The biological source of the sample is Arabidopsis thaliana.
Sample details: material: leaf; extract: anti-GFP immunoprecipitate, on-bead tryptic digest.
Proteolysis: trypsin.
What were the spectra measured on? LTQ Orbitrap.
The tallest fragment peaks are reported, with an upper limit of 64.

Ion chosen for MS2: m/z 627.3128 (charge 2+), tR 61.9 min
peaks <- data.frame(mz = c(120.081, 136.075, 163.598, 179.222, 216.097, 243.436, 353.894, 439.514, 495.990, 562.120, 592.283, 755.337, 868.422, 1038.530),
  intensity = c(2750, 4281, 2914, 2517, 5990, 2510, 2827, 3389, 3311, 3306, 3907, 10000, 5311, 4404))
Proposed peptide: NTGLIYANEMK
Confidence in the match: 60%
Lower-ranked matches: NTGIIYANEMK (25%)
Mass alone cannot separate the I and L versions.
Observed mass: 1252.611 Da
Peaks accounted for, taking the likeliest candidate: 755.337 y6 | 216.097 b2 | 868.422 y7 | 1038.530 y9 | 136.075 immonium Y | 592.283 y5